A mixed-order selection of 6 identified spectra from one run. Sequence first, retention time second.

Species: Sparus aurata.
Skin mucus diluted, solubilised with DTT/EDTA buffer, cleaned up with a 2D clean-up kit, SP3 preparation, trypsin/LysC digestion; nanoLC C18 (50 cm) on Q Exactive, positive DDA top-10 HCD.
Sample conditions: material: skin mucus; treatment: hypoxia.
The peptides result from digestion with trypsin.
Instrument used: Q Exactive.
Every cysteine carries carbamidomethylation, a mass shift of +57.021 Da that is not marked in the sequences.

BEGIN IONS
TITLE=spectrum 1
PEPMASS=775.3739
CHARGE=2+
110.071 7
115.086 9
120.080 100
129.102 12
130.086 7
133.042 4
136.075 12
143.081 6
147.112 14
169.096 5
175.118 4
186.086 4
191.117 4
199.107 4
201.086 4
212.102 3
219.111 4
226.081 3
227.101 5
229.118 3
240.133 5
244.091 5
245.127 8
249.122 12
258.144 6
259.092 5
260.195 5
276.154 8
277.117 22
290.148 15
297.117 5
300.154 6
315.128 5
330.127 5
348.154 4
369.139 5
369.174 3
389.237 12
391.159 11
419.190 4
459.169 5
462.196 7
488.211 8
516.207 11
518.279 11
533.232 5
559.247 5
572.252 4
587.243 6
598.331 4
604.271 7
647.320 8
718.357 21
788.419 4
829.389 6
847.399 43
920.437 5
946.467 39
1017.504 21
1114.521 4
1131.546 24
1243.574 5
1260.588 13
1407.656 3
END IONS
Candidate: AAFENAVEAEELEK, confident, 99%
Fragment ions:
120.080: F immonium
847.399: y7
946.467: y8
1131.546: y10
277.117: FE internal
1017.504: y9
718.357: y6
290.148: b3
147.112: y1
1260.588: y11
389.237: y3
249.122: FE-CO internal
129.102: y1-H2O
516.207: b5-NH3
391.159: FEN internal
518.279: y4
115.086: a2
647.320: y5
276.154: y2
462.196: AFEN internal
604.271: b6
130.086: y1-NH3
587.243: b6-NH3
300.154: AVE internal
829.389: y7-H2O
258.144: y2-H2O
143.081: b2
315.128: ENA internal
297.117: ENA-H2O internal
330.127: EAE internal
244.091: EN internal
459.169: EAEE internal
259.092: EE internal
533.232: b5
201.086: EA internal
1114.521: y10-NH3
191.117: AF-CO internal
419.190: b4
348.154: AFE internal
186.086: NA internal
219.111: AF internal
229.118: VE internal
1407.656: y12
226.081: EN-H2O internal
tR = 78.6 min

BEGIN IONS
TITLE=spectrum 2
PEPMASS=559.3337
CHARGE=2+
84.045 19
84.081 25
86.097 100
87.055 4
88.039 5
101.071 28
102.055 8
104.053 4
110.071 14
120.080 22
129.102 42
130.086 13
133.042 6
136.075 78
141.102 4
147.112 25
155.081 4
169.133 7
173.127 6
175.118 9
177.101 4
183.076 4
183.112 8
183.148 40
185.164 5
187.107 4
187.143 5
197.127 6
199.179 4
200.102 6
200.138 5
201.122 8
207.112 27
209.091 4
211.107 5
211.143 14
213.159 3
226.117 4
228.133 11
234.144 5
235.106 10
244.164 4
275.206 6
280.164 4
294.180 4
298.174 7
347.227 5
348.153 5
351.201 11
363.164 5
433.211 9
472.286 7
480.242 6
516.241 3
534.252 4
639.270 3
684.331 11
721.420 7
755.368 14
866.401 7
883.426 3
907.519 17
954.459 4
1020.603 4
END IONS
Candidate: PLSVFEAVKK, confident, 99%
Fragment ions:
86.097: L/I immonium
129.102: y1-H2O
183.148: a2
84.081: K-NH3 immonium
147.112: y1
120.080: F immonium
84.045: E-H2O immonium
907.519: y8
211.143: b2
130.086: y1-NH3
102.055: E immonium
721.420: y6
298.174: b3
275.206: y2
348.153: FEA internal
1020.603: y9
280.164: b3-H2O
tR = 61.9 min

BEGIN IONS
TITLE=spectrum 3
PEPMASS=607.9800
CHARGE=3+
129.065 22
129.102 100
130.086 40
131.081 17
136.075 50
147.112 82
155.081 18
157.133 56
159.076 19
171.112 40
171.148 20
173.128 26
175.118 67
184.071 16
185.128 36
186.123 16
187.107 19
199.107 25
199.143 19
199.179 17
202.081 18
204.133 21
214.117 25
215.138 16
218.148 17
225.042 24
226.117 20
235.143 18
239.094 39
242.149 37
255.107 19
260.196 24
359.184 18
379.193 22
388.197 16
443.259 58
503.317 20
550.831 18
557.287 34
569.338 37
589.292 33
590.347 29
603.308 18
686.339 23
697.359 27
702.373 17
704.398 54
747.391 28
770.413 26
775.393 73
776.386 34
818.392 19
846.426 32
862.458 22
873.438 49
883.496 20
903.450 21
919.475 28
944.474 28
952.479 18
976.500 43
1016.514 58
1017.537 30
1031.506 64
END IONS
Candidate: MARPFTAAGGSANSGSVIK, confident, 99%
Fragment ions:
129.102: y1-H2O
147.112: y1
775.393: b7
976.500: y11
130.086: y1-NH3
846.426: b8
590.347: y6
747.391: a7
919.475: y10
260.196: y2
686.339: b6-H2O
862.458: y9
379.193: b7-H2O++
903.450: b9
503.317: y5
603.308: b5
359.184: b3
202.081: GGS internal
215.138: y4-NH3++
388.197: b7++
184.071: GGS-H2O internal
tR = 55.1 min

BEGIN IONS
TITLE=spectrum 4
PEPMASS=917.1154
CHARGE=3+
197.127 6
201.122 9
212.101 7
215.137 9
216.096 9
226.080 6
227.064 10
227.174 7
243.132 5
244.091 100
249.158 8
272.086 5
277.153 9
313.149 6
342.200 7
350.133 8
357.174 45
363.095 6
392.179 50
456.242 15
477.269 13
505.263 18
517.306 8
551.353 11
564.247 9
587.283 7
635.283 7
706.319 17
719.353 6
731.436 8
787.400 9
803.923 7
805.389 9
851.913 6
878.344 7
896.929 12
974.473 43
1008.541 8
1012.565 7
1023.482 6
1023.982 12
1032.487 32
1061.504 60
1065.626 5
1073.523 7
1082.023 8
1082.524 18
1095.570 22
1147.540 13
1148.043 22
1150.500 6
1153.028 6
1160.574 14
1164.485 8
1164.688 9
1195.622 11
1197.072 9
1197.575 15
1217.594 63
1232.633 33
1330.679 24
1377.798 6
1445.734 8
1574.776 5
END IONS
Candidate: DQIVMVN[+0.9840]GVSMENVHSNYTIQTLR, fairly confident, 95%
Fragment ions:
244.091: b2
357.174: b3
1232.633: y10
1032.487: y18++
1148.043: y20++ 13C
1095.570: y9
1082.524: y19++ 13C
456.242: b4
1197.575: y21++ 13C
1147.540: y20++
896.929: y15++
1023.982: y18-NH3++
227.064: b2-NH3
1197.072: y21++
216.096: a2
1082.023: y19++
1008.541: y8
517.306: y4
1445.734: y12
731.436: y6
587.283: b5
1023.482: y18-H2O++
226.080: b2-H2O
1574.776: y13
tR = 117.1 min

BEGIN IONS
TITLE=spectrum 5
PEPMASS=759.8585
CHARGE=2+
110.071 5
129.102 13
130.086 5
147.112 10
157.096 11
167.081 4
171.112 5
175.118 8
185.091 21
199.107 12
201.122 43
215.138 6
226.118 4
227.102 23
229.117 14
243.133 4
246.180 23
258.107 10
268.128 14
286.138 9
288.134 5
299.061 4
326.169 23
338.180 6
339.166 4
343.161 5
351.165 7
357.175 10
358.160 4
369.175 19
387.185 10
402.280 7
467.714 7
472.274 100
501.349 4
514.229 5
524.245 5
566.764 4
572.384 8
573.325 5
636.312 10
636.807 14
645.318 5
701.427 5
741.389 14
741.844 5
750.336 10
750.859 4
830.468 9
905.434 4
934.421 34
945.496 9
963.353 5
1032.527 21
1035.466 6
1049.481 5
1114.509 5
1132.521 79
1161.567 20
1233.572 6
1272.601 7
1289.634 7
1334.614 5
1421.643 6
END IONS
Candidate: PSTTPTPSPEGEYR, confident, 99%
Fragment ions:
1132.521: y10
934.421: y8
185.091: b2
369.175: b4-H2O
268.128: b3-H2O
157.096: a2
387.185: b4
750.336: y6
286.138: b3
175.118: y1
467.714: y8++
338.180: y2
1233.572: y11
1421.643: y13
1035.466: y9
1114.509: y10-H2O
524.245: y4
1334.614: y12
167.081: b2-H2O
566.764: y10++
tR = 33.2 min

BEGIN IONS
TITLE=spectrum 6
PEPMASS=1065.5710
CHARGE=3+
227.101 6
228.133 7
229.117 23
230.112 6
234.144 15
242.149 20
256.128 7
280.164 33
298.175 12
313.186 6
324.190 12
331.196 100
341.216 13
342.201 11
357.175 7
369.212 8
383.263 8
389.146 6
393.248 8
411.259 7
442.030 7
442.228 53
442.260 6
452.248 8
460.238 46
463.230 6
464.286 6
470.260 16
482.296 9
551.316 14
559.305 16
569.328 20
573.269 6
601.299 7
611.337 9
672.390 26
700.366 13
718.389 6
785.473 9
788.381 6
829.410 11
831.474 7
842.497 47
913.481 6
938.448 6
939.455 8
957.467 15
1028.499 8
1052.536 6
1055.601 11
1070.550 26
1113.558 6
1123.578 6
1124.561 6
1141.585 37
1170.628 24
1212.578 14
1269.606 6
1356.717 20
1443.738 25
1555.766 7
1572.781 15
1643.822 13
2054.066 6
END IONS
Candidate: EVLQVMEQLAPLSLAESWDNVGLLVEPSK, fairly confident, 90%
Fragment ions:
331.196: y3
442.228: y4-H2O
842.497: y8
460.238: y4
1141.585: b10
280.164: PLS-H2O internal
672.390: y6
1070.550: b9
1443.738: y13
1170.628: y11
229.117: b2
1356.717: y12
569.328: b5
242.149: LQ internal
470.260: b4
559.305: y5
1572.781: y14
957.467: b8
234.144: y2
551.316: b5-H2O
341.216: VLQ internal
1643.822: y15
700.366: b6
298.175: PLS internal
324.190: b3-H2O
1055.601: y10
342.201: b3
829.410: b7
785.473: y7
611.337: PLSLAE internal
482.296: PLSLA internal
939.455: b8-H2O
383.263: VGLL internal
452.248: b4-H2O
369.212: APLS internal
411.259: PLSL internal
228.133: QV internal
1555.766: y14-NH3
389.146: MEQ internal
1052.536: b9-H2O
1124.561: b10-NH3
1123.578: b10-H2O
227.101: EP internal
313.186: y3-H2O
2054.066: y19
tR = 153.6 min